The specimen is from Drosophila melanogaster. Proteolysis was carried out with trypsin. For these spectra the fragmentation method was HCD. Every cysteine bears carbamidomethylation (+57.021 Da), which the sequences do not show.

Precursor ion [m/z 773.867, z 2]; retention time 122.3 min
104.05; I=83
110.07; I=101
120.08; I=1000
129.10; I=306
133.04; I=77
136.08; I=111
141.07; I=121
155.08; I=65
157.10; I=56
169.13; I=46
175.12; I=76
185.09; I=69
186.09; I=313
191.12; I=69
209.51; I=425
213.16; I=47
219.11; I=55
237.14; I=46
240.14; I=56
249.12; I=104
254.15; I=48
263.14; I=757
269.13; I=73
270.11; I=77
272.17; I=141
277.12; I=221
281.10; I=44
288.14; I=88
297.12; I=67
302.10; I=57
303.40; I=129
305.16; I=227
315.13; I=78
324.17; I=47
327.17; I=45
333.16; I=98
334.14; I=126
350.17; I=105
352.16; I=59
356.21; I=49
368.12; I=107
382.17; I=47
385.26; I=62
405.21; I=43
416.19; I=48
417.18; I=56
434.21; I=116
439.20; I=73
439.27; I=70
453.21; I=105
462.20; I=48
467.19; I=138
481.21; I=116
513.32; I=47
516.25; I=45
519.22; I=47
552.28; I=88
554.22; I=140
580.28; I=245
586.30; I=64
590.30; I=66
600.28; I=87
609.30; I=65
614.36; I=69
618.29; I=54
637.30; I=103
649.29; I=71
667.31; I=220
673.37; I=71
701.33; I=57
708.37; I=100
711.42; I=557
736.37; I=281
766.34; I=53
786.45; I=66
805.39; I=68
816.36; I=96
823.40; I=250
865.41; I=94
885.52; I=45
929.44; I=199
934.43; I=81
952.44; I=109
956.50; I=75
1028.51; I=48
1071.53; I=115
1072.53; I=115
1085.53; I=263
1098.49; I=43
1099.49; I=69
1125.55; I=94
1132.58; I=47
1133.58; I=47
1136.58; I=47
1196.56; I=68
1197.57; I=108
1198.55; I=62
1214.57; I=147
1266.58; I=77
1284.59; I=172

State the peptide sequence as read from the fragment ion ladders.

Converting the precursor at m/z 773.867 (2+) to neutral mass gives 1545.719 Da.

Starting from water plus a proton (19.018), the y series reads from the C-terminus:
y2 263.14: +244.12 = possibly F + P, or L/I + M (order not shown)
y3 350.17: +87.03 = S
y5 586.30: +236.13 = possibly H + V (order not shown)
y6 701.33: +115.03 = D
y7 816.36: +115.03 = D
y8 929.44: +113.08 = L/I
y9 1028.51: +99.07 = V
y10 1085.53: +57.02 = G
y11 1214.57: +129.04 = E
Delta (MH+ - last y): 332.16 = a gap, left open

The b ladder begins at 1.007 (a proton) and is read from the N-terminus:
b ion 186.09: +185.08 = possibly A + N, or G + Q (order not shown)
b ion 333.16: +147.07 = F
b ion 462.20: +129.04 = E
b ion 519.22: +57.02 = G
b ion 618.29: +99.07 = V
b ion 1098.49: +480.20 = a gap, left open
b ion 1284.59: +186.10 = possibly S + V (order not shown)
Final b -> MH+ less water: 244.13 = possibly F + P, or L/I + M (order not shown)

Joining the ladders at b 1098.49 and y 586.30: 137.06 = H
Joining the ladders at b 1098.49 and y 350.17: 99.07 = V

Putting the steps together: <gap 185.08>FEGVLDDHVS<gap 244.12>. This is not a full sequence. L is written for L/I.

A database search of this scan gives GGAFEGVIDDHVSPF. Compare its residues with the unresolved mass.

185.08 Da is GGA, whose residues add up to 185.080.
244.12 Da is PF, whose residues add up to 244.121.
The whole peptide comes to 1545.710 Da, against 1545.719 measured.

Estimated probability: 99%
What each peak is: y2 +PF (263.14) | y3 +S (350.17) | y5 +HV (586.30) | y6 +D (701.33) | y7 +D (816.36) | y8 +I (929.44) | y9 +V (1028.51) | y10 +G (1085.53) | y11 +E (1214.57) | b3 +GGA (186.09) | b4 +F (333.16) | b5 +E (462.20) | b6 +G (519.22) | b7 +V (618.29) | b11 (1098.49) | b13 +VS (1284.59) | y11-H2O (1196.56) | b7-H2O (600.28) | b13-H2O (1266.58) | a4 (305.16) | a5 (434.21) | a7 (590.30) | internal-HVS (324.17) | internal-FEG (334.14) | internal-DHV (352.16) | internal-DDH (368.12) | internal-DHVS (439.20) | internal-DDHV (467.19) | internal-IDDH (481.21) | immonium H (110.07) | immonium F (120.08)